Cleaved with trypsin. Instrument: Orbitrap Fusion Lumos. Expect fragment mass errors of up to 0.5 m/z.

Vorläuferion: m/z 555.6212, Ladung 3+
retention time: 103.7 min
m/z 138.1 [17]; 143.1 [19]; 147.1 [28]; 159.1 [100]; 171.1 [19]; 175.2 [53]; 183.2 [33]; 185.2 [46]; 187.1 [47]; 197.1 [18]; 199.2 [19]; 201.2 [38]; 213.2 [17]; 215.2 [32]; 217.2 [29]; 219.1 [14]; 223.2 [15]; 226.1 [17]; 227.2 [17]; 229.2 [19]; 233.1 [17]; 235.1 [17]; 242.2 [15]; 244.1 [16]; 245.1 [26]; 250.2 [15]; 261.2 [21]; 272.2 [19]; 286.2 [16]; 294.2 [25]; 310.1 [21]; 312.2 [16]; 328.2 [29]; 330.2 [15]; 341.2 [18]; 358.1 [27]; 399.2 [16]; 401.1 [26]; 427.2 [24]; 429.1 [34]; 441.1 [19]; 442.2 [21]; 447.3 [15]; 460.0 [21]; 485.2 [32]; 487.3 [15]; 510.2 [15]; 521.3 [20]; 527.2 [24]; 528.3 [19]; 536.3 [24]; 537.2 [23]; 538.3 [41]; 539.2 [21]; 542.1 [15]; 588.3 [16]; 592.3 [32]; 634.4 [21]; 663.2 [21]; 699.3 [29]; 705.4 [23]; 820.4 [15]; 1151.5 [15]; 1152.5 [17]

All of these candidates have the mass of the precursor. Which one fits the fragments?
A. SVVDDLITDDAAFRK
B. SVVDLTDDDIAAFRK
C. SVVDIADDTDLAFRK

Choose B, SVVDLTDDDIAAFRK. Number of matched b and y ions: 8 for A, 11 for B and 9 for C.

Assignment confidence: 0.99
Peak assignments:
- a2, 159.1
- b2, 187.1
- b4^2, 201.2
- y5, 592.3
- y1, 147.1
- y6, 705.4
- y4^2, 261.2
- y4, 521.3
- b3, 286.2
- y7, 820.4
- y10, 1151.5